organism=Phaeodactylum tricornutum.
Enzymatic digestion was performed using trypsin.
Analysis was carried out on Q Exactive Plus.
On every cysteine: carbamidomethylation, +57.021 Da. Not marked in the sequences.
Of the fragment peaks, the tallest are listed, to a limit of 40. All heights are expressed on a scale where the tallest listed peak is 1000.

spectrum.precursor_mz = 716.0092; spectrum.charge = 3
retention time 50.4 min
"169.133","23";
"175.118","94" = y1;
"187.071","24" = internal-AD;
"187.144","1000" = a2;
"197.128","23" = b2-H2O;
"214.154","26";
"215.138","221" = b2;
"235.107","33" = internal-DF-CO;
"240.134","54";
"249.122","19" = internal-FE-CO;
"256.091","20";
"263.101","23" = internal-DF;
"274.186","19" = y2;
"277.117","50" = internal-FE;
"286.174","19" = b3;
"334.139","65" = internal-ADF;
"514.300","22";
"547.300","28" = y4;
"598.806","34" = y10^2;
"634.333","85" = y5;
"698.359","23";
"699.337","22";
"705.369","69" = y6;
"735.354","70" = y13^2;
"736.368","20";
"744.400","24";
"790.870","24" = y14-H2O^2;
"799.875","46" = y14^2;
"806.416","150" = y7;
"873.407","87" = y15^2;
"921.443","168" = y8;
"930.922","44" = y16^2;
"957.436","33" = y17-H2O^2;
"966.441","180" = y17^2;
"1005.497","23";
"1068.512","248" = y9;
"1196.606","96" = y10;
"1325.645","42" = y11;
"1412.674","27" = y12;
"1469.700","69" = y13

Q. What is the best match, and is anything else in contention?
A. TIADFEGSEKFDTASCLVR
Match confidence: firm

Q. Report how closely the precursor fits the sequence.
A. Against the calculated m/z of 716.0089, the error is +0.4 ppm.